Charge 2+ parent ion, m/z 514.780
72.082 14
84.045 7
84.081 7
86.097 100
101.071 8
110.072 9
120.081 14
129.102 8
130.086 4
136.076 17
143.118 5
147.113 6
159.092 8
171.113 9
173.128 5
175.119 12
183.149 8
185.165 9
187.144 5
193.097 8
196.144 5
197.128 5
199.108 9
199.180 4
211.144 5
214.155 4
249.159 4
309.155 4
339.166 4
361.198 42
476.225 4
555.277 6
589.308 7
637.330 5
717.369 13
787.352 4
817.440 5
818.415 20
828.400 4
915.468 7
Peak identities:
175.12  y1
361.20  y2
476.23  y3
589.31  y4
717.37  y5
818.42  y6
915.47  y7
211.14  b2
183.15  a2
171.11  int PT-CO
199.11  int PT
555.28  int PTQLD
84.05  imm Q-NH3
86.10  imm L/I
101.07  imm Q
159.09  imm W
Leading candidate: IPTQLDWR [almost certain]
PTMs: none; Theoretical neutral mass: 1027.5451 Da; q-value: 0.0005; Measured neutral mass: 1027.545 Da; Peptide ends: one end was not made by the enzyme; Residues whose order the peaks leave open: none

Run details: Peptides were produced with trypsin as the protease. Spectra were acquired on Q Exactive.